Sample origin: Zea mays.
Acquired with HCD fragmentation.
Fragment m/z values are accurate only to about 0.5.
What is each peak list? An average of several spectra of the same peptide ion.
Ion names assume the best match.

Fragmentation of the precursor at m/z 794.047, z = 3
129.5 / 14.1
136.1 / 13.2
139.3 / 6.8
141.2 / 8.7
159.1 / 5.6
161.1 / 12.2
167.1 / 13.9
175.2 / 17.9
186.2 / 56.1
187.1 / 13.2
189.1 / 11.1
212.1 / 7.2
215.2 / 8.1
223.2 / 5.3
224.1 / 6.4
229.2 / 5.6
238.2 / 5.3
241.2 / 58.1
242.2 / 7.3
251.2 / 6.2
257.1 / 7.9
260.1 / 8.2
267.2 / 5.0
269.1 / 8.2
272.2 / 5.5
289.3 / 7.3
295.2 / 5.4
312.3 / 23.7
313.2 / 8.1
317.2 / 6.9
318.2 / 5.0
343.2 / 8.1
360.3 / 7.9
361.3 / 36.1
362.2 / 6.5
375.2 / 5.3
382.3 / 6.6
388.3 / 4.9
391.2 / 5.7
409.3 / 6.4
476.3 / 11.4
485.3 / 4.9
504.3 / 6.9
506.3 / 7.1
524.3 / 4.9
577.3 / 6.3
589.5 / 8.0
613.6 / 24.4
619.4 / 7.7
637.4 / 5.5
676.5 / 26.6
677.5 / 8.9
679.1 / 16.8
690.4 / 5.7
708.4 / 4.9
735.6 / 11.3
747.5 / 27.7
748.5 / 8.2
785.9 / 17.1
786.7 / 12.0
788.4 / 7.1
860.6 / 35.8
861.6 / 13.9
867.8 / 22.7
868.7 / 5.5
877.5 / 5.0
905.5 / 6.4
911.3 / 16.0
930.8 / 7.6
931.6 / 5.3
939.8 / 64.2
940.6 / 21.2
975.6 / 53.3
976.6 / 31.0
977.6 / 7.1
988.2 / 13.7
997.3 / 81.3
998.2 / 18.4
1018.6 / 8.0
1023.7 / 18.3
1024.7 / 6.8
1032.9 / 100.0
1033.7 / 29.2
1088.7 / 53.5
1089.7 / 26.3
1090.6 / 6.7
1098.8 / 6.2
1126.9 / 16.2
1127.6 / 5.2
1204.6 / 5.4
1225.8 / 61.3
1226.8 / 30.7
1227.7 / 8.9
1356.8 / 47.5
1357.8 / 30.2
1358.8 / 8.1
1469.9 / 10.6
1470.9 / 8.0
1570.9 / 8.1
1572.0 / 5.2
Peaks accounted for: y(1) = 175.2; y(3) = 361.3; y(4) = 476.3; y(5) = 589.5; y(6) = 676.5; y(7) = 747.5; y(8) = 860.6; y(9) = 975.6; y(10) = 1088.7; y(11) = 1225.8; y(11)^2 = 613.6; y(12) = 1356.8; y(12)^2 = 679.1; y(13) = 1469.9; y(13)^2 = 735.6; y(14) = 1570.9; y(14)^2 = 785.9; y(15)^2 = 867.8; y(16)^2 = 911.3; y(17)^2 = 939.8; y(18)^2 = 997.3; y(19)^2 = 1032.9; y(21)^2 = 1126.9; b(3) = 186.2; b(4) = 317.2; b(5) = 388.3; y(3)-H2O = 343.2; y(18)-H2O^2 = 988.2; y(19)-H2O^2 = 1023.7; b(6)-H2O = 485.3; a(4) = 289.3; a(5) = 360.3; imm Y = 136.1; y(3) iso1 = 362.2; y(6) iso1 = 677.5; y(7) iso1 = 748.5; y(8) iso1 = 861.6; y(9) iso1 = 976.6; y(10) iso1 = 1089.7; y(11) iso1 = 1226.8; y(12) iso1 = 1357.8; y(13) iso1 = 1470.9; y(14) iso1 = 1572.0
Ranking:
- GAGMADGSYTIMHLDLASLDSVR (prob. 0.99)
Modified residues: none
Theoretical neutral mass: 2379.1199 Da
Backbone bonds with an ion: 20 of 22
Residues the ladder does not order: G1-A2, S21-V22